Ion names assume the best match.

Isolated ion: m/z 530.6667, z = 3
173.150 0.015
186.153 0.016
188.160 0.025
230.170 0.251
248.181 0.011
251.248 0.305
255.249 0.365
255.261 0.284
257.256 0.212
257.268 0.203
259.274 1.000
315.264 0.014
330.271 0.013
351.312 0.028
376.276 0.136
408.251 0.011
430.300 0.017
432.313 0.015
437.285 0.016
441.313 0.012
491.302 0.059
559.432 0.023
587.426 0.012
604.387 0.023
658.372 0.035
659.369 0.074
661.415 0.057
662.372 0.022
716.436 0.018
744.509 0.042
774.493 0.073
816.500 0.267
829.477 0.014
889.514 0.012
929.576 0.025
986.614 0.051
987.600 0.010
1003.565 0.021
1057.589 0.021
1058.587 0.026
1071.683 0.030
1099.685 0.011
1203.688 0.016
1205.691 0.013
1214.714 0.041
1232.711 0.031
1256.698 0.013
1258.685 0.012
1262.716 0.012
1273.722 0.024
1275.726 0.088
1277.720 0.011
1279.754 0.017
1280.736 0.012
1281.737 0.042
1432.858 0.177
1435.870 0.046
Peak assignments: 816.50 (b3) | 230.17 (cleaved tag) | 376.28 (y1) | 774.49 (y5) | 491.30 (y2) | 661.42 (y4) | 986.61 (b5) | 1214.71 (b7) | 929.58 (b4) | 604.39 (y3) | 559.43 (a1) | 1003.57 (y7) | 889.51 (y6) | 587.43 (b1) | 1099.69 (b6)
Peptide: [TMT6plex]-K[TMT6plex]NDLGLDK[TMT6plex]
Est. probability: 0.99
Modifications: a TMT 6/10/11-plex tag on the N-terminus, a TMT 6/10/11-plex tag on K1 and a TMT 6/10/11-plex tag on K8
Calculated mass: 1588.9757 Da
Error: +1.6 ppm
Explained intensity: 24%
Cleavages seen: 7 of 7
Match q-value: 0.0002
Source protein: Uncharacterized protein (MGAL_10B055462, A0A8B6GZE3)
Residues: 234-241
Taxon: Mytilus galloprovincialis
Measured neutral mass: 1588.978 Da
Residues whose order the peaks leave open: none

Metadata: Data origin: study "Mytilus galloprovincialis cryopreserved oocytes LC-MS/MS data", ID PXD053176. Taxon: Mytilus galloprovincialis. Recorded for this sample: material: oocytes; multiplexed conditions: seawater control, DMSO 1.5 M, ethylene glycol 1.5 M, each cryoprotectant with flash freezing or monitored slow freezing; fraction: 6. Digested with trypsin. The experiment used LTQ Orbitrap Elite as its mass spectrometer.